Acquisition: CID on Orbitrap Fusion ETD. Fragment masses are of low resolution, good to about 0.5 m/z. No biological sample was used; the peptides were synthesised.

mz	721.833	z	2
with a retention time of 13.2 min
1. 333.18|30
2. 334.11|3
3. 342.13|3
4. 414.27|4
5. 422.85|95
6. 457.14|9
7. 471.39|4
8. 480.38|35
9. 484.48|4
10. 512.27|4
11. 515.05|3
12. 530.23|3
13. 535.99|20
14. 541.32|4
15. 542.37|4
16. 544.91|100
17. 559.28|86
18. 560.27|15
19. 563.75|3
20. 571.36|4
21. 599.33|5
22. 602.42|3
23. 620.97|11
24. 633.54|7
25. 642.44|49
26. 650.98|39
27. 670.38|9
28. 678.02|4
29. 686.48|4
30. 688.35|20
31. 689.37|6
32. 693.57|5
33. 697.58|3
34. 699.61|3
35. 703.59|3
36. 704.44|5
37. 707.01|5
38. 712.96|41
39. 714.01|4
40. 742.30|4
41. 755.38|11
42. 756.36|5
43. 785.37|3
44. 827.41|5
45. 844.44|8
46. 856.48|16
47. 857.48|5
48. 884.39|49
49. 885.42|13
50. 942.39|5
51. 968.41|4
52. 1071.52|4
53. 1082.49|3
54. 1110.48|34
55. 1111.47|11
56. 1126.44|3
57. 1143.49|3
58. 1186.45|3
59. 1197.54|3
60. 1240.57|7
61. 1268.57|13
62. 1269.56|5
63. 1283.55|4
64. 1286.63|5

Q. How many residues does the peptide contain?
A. 13 residues.

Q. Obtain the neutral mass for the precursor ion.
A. In daltons, 1441.651, from (m/z − 1.00728) × 2.

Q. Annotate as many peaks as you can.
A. y3 (333.18); y7^2 (422.85); y8^2 (480.38); y9-H2O^2 (535.99); y5-H2O (541.32); y9^2 (544.91); y5 (559.28); y5 iso1 (560.27); b6 (599.33); y10^2 (602.42); y11^2 (650.98); y6-H2O (670.38); y12^2 (686.48); y6 (688.35); y6 iso1 (689.37); prec-H2O^2 (712.96); b7 (755.38); b7 iso1 (756.36); y7-NH3 (827.41); y7 (844.44); a8 (856.48); b8 (884.39); b8 iso1 (885.42); y8-NH3 (942.39); y9-NH3 (1071.52); a10 (1082.49); b10 (1110.48); b10 iso1 (1111.47); y10-NH3 (1186.45); b11 (1197.54); a12 (1240.57); b12 (1268.57); b12 iso1 (1269.56); y11-NH3 (1283.55)

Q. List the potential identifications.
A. AAPDEDREPESAR, 99%

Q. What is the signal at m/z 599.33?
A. The identity of the m/z 599.33 peak is b6: the first 6 residues (AAPDED), charge 1+.

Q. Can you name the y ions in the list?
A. y3, y5, y6, y7, y8, y9, y10, y11 and y12.

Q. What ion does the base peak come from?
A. The identity of the m/z 544.91 peak is y9^2: the last 9 residues (EDREPESAR), charge 2+.